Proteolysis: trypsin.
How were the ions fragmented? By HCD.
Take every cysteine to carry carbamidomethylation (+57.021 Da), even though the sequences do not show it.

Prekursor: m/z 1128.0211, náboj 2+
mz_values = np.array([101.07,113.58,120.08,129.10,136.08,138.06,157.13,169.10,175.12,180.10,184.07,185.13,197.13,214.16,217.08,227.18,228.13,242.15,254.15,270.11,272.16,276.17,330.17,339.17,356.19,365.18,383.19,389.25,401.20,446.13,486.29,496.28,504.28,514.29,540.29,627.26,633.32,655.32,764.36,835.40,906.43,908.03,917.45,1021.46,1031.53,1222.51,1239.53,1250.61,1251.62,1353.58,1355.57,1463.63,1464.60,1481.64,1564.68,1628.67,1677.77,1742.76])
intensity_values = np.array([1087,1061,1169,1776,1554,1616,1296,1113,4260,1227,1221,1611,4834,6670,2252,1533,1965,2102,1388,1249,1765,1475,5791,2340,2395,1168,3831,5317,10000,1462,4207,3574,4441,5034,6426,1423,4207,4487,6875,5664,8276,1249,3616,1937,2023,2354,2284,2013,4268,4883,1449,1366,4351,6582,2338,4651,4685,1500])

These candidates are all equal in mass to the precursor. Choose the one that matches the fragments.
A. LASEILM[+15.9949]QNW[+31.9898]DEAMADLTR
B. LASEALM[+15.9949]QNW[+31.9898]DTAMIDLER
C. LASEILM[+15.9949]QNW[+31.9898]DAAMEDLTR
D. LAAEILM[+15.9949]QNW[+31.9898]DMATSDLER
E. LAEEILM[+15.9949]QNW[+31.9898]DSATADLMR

LASEILM[+15.9949]QNW[+31.9898]DAAMEDLTR, listed as C. Matched b and y ion counts: 14 for A, 4 for B, 17 for C, 2 for D and 2 for E.

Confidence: good
Matched peaks: 175.12 is y1 +R, 276.17 is y2 +T, 389.25 is y3 +L, 504.28 is y4 +D, 633.32 is y5 +E, 764.36 is y6 +M, 835.40 is y7 +A, 906.43 is y8 +A, 1021.46 is y9 +D, 1239.53 is y10 +W[+31.9898], 1353.58 is y11 +N, 1481.64 is y12 +Q, 1628.67 is y13 +M[+15.9949], 185.13 is b2 +LA, 272.16 is b3 +S, 401.20 is b4 +E, 514.29 is b5 +I, 1222.51 is y10-NH3, 1463.63 is y12-H2O, 1464.60 is y12-NH3, 1564.68 is y13-CH4SO, 1677.77 is y14-CH4SO, 254.15 is b3-H2O, 383.19 is b4-H2O, 496.28 is b5-H2O, 157.13 is a2, 486.29 is a5, 217.08 is int SE, 227.18 is int IL, 330.17 is int SEI, 101.07 is Q immonium